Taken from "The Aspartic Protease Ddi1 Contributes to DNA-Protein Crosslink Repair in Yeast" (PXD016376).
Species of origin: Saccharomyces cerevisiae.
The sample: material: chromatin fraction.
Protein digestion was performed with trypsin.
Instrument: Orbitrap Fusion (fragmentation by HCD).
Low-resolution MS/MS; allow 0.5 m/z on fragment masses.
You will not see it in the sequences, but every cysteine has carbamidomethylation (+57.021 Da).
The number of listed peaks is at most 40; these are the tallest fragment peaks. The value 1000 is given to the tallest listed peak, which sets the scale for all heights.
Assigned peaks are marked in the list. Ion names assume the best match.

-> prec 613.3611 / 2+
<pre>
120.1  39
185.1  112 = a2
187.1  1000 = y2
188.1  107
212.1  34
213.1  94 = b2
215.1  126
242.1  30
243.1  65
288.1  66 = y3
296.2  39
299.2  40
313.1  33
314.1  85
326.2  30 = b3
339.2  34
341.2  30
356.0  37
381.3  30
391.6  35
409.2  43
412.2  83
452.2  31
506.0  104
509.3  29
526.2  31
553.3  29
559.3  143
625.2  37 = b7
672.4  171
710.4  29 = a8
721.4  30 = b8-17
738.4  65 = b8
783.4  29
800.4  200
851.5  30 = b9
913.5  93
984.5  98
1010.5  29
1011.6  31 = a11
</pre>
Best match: LVIGQGGLLSTPA
ID confidence: confident, 99%
Alternatives: n/a
Backbone bonds with an ion: 7 of 12 | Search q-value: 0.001 | Source protein: Phosphoglucomutase 1 (PGM1, P33401) | Position in protein: 86-98 | Taxon: Saccharomyces cerevisiae | Observed mass: 1224.708 Da